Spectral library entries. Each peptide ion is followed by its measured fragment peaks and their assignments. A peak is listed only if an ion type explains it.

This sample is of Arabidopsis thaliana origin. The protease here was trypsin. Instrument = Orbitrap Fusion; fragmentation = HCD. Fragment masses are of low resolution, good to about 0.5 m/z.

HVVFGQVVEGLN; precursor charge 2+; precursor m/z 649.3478
209.2	9	a2
229.2	21	y2-NH3
237.2	13	b2
246.2	13	y2
286.2	16	y3-NH3
303.2	9	y3
318.3	12	b3-H2O
336.3	17	b3
432.3	15	y4
433.9	28	b8²⁺
531.3	10	y5
540.4	8	b5
668.5	63	b6
669.6	24	b6 isotope
767.6	100	b7
866.7	39	b8
867.6	14	b8 isotope
995.6	9	b9
1052.8	63	b10
1053.9	36	b10 isotope
ID confidence: 99%

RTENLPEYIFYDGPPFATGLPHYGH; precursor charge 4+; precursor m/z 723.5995
213.1	17	y2
376.2	17	y3
610.3	56	y5
614.4	33	b5
647.7	80	y12²⁺
676.2	19	y13²⁺
780.6	16	y7
815.2	19	y15²⁺
840.6	73	b7
841.6	51	b7 isotope
881.6	24	y8
882.6	14	y8 isotope
952.7	19	y9
1003.7	100	b8
1004.6	54	b8 isotope
1088.8	15	a9
1116.8	38	b9
1117.7	24	b9 isotope
1196.8	25	y11
1197.7	20	y11 isotope
1263.8	15	b10
ID confidence: 99%